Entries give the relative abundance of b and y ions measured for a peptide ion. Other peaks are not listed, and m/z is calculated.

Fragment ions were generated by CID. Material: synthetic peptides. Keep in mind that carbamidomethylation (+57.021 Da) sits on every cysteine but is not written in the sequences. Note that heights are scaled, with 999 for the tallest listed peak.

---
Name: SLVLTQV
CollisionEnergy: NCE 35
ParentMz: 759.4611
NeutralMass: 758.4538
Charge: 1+
mz_array: [246.145,300.192,347.193,413.276,460.277,514.324,559.345,642.382]
intensity_array: [50,130,230,210,260,619,200,999]
label: ["y2","b3","y3","b4","y4","b5","y5","b6"]

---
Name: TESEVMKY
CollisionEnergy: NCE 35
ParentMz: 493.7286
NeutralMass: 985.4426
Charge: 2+
mz_array: [182.081,231.098,310.176,318.130,403.192,441.217,443.205,447.172,540.285,546.241,669.328,677.281,756.360,805.376,885.402]
intensity_array: [140,410,160,30,30,130,10,50,100,70,70,150,999,210,10]
label: ["y1","b2","y2","b3","b7++","y3","y7++","b4","y4","b5","y5","b6","y6","b7","y7"]

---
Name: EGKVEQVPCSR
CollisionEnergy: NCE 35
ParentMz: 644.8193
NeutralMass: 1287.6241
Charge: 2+
mz_array: [315.166,414.235,422.182,519.234,543.277,551.787,580.298,618.303,671.336,746.361,770.404,875.404,974.472]
intensity_array: [43,109,22,999,65,152,195,239,43,261,152,456,261]
label: ["b3","b4","y3","y4","b5","y9++","y10++","y5","b6","y6","b7","y7","y8"]

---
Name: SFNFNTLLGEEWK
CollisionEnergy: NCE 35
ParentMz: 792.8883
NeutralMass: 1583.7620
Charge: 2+
mz_array: [235.108,333.192,349.151,462.235,496.219,591.277,610.262,648.299,675.838,711.310,749.372,761.383,824.394,874.467,937.478,975.515,994.499,1089.557,1123.542,1236.626,1252.584,1350.669,1438.664]
intensity_array: [20,110,50,150,110,140,70,999,210,60,20,559,60,250,160,260,40,380,80,190,60,120,50]
label: ["b2","y2","b3","y3","b4","y4","b5","y5","y11++","b6","y12++","y6","b7","y7","b8","y8","b9","y9","b10","y10","b11","y11","b12"]

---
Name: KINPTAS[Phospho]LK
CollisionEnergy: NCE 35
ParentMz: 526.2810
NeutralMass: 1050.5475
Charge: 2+
mz_array: [242.186,260.197,277.668,300.144,313.187,348.670,356.229,396.686,405.691,427.195,453.282,462.234,498.232,554.330,599.280,625.367,696.333,792.365,810.376,905.449,923.460]
intensity_array: [180,300,30,10,20,20,440,30,20,180,50,70,170,80,180,150,999,130,460,100,589]
label: ["b2","y2","b5++","y5++","b6++","y6++","b3","b7++","y7++","y3","b4","y8++","y4","b5","y5","b6","y6","b7","y7","b8","y8"]

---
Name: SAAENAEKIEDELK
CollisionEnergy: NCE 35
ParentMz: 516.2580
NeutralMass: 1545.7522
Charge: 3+
mz_array: [159.076,260.197,389.239,502.269,504.266,594.809,633.309,659.330,694.849,730.367]
intensity_array: [30,10,10,10,20,50,20,70,999,40]
label: ["b2","y2","y3","y8++","y4","y10++","y5","y11++","y12++","y13++"]

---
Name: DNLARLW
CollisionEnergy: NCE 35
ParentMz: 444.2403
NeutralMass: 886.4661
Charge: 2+
mz_array: [205.097,230.077,318.181,329.705,343.161,386.727,414.198,474.282,545.319,570.299,658.404,683.383]
intensity_array: [210,559,150,70,400,30,110,380,999,120,470,270]
label: ["y1","b2","y2","y5++","b3","y6++","b4","y3","y4","b5","y5","b6"]

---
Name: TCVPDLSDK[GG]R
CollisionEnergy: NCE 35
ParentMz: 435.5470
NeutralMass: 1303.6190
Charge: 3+
mz_array: [175.119,209.132,262.086,266.646,310.162,361.154,366.704,417.257,424.217,472.743,522.278,532.284,565.761,573.234,602.293,619.316,686.318,732.400,888.377,944.480]
intensity_array: [30,100,190,40,230,270,629,370,60,420,999,270,10,330,80,260,140,20,30,10]
label: ["y1","y2++","b2","y3++","y4++","b3","y5++","y2","y6++","y7++","y8++","y3","b9++","b5","y9++","y4","b6","y5","b8","y7"]

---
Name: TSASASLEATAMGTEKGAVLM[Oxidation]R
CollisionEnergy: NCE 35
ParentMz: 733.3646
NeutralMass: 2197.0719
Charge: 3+
mz_array: [260.124,303.176,347.156,418.193,435.238,505.225,510.779,534.307,539.290,605.344,618.309,662.365,690.852,726.371,747.352,768.864,790.892,797.375,818.389,832.893,847.434,882.428,890.950,919.503,926.469,938.970,969.985,990.474,1005.503,1012.487,1020.551,1049.019,1121.514,1178.536]
intensity_array: [10,10,30,30,10,30,100,50,70,140,60,90,180,190,30,30,539,30,40,60,390,60,939,60,480,30,719,30,999,70,20,50,20,20]
label: ["b3","y5++","b4","b5","y3","b6","y9++","y4","y10++","y5","b7","y6","y13++","y14++","b8","b16++","y15++","b17++","b9","b18++","y16++","b19++","y17++","y8","y18++","b20++","y19++","b11","y20++","b21++","y9","y21++","b12","b13"]

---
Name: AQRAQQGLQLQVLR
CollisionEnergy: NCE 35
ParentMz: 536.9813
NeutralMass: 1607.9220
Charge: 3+
mz_array: [175.119,200.103,258.169,278.154,288.203,314.711,342.183,356.204,370.694,378.740,387.271,427.241,435.282,463.793,491.265,515.330,527.822,547.807,555.300,591.851,611.836,627.370,628.414,661.370,683.358,705.420,717.912,740.380,756.473,853.464,869.557,926.578,981.522,1094.607]
intensity_array: [100,50,20,30,230,90,100,90,120,170,350,729,100,40,609,749,100,210,160,20,250,30,869,450,110,110,360,150,999,200,40,100,80,20]
label: ["y1","b2","y4++","b5++","y2","y5++","b6++","b3","b7++","y6++","y3","b4","y7++","y8++","b9++","y4","y9++","b10++","b5","y10++","b11++","y11++","y5","b12++","b6","y12++","b13++","b7","y6","b8","y7","y8","b9","b10"]

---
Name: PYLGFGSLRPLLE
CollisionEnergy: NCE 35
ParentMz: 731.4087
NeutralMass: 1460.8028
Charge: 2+
mz_array: [261.145,374.229,431.229,471.281,496.272,516.298,544.798,578.297,601.340,627.382,635.319,657.882,682.882,722.351,740.466,827.499,835.435,884.520,991.536,1031.588,1088.610,1201.694,1314.757,1364.757]
intensity_array: [320,180,100,420,40,10,40,250,310,330,80,999,80,370,180,240,80,979,829,340,869,749,30,60]
label: ["y2","y3","b4","y4","b9++","y9++","b10++","b5","b11++","y5","b6","b12++","y12++","b7","y6","y7","b8","y8","b9","y9","y10","y11","b12","y12"]

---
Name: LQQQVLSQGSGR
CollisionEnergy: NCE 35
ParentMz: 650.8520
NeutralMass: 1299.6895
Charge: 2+
mz_array: [232.140,242.150,319.172,352.688,370.208,376.194,402.222,466.251,498.267,504.252,530.281,591.284,594.310,597.336,704.369,710.420,797.452,803.437,925.510,931.496,982.532,1059.554,1069.564,1126.585]
intensity_array: [70,220,80,70,120,589,20,20,140,480,559,999,130,529,999,380,200,390,270,380,60,649,100,40]
label: ["y2","b2","y3","y7++","b3","y4","y8++","y9++","b4","y5","y10++","y6","y11++","b5","y7","b6","b7","y8","b8","y9","b9","y10","b10","b11"]

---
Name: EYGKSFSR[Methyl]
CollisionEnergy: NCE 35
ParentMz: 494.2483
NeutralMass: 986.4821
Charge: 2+
mz_array: [189.135,255.637,276.167,293.113,319.685,348.195,400.185,423.235,429.727,478.230,510.267,565.262,638.362,695.383,799.362,858.447]
intensity_array: [100,10,100,20,80,150,30,250,639,80,999,20,70,130,50,20]
label: ["y1","y4++","y2","b2","y5++","y6++","b7++","y3","y7++","b4","y4","b5","y5","y6","b7","y7"]